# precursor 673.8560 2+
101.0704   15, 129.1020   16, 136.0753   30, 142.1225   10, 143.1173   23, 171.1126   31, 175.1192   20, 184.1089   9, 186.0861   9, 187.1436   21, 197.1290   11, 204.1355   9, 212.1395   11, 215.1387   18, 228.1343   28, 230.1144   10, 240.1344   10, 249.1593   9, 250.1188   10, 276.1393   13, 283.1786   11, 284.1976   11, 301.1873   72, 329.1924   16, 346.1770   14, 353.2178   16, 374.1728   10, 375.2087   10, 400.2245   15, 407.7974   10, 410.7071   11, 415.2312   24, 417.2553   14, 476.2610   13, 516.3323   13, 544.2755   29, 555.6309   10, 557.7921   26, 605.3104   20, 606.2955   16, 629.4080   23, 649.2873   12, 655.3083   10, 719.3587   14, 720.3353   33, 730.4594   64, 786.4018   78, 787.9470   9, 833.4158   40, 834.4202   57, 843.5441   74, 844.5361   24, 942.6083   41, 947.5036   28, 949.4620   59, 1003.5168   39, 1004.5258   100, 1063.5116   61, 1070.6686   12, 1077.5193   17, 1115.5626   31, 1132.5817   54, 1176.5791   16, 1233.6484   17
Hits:
  GLLNYLEENPGK | very likely, 90%
Chemical formula: C60H95N15O20; Calculated mass: 1345.6878 Da; Mass error: +7.2 ppm; Bonds covered: 8 of 11; Protein: poly(ADP-ribose) glycohydrolase (TGME49_280380, A0A125YTH0); Location: 105-116; Species: Toxoplasma gondii; Order not fixed by the main ion series: G1-L2, L6-E7, G11-K12
Assigned peaks:
101.0704   15 n/a, 129.1020   16 y1-18, 136.0753   30 Y immonium, 142.1225   10 n/a, 143.1173   23 a2, 171.1126   31 b2, 175.1192   20 n/a, 184.1089   9 n/a, 186.0861   9 n/a, 187.1436   21 n/a, 197.1290   11 n/a, 204.1355   9 y2, 212.1395   11 n/a, 215.1387   18 n/a, 228.1343   28 n/a, 230.1144   10 n/a, 240.1344   10 n/a, 249.1593   9 n/a, 250.1188   10 n/a, 276.1393   13 n/a, 283.1786   11 y3-18, 284.1976   11 b3, 301.1873   72 y3, 329.1924   16 n/a, 346.1770   14 n/a, 353.2178   16 n/a, 374.1728   10 n/a, 375.2087   10 n/a, 400.2245   15 n/a, 407.7974   10 n/a, 410.7071   11 n/a, 415.2312   24 y4, 417.2553   14 n/a, 476.2610   13 n/a, 516.3323   13 n/a, 544.2755   29 y5, 555.6309   10 n/a, 557.7921   26 n/a, 605.3104   20 n/a, 606.2955   16 n/a, 629.4080   23 n/a, 649.2873   12 n/a, 655.3083   10 y6-18, 719.3587   14 n/a, 720.3353   33 n/a, 730.4594   64 n/a, 786.4018   78 y7, 787.9470   9 n/a, 833.4158   40 n/a, 834.4202   57 n/a, 843.5441   74 n/a, 844.5361   24 n/a, 942.6083   41 n/a, 947.5036   28 n/a, 949.4620   59 y8, 1003.5168   39 n/a, 1004.5258   100 n/a, 1063.5116   61 y9, 1070.6686   12 n/a, 1077.5193   17 n/a, 1115.5626   31 n/a, 1132.5817   54 n/a, 1176.5791   16 y10, 1233.6484   17 n/a

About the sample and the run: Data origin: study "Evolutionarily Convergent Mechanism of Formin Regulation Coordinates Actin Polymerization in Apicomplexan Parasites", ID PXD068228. Sample: Toxoplasma gondii ME49. The peptides come from proteins digested with trypsin. The measurements were made on Orbitrap Eclipse.